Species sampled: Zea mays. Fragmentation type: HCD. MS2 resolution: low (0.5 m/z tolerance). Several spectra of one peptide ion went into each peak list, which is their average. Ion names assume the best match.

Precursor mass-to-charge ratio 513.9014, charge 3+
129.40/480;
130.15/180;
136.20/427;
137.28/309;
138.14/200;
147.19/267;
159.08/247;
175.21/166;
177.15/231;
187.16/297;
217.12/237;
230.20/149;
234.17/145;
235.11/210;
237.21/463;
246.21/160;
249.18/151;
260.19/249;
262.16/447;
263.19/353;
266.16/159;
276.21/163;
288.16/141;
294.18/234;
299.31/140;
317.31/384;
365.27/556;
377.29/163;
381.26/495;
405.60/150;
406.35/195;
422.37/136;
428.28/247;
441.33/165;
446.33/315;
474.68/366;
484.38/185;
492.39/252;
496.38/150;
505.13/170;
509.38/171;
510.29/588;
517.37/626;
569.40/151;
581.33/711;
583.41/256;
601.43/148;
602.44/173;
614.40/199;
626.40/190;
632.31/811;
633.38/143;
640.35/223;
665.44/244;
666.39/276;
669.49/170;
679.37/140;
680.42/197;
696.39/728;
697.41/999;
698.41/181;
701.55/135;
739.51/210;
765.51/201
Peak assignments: {"147.19": "y1", "294.18": "y2", "381.26": "y3", "510.29": "y4", "581.33": "y5", "696.39": "y6", "422.37": "y7++", "237.21": "b2", "365.27": "b3", "583.41": "b5", "640.35": "b6", "130.15": "y1-NH3", "276.21": "y2-H2O", "679.37": "y6-NH3 or b7-H2O", "697.41": "b7 or b13++"}
Hits:
* VHQFAGGFDAESM[Oxidation]K (confident)
PTMs: oxidation on M13
Molecular formula: C67H98N18O22S
Theoretical neutral mass: 1538.6824 Da
Matched intensity: 34%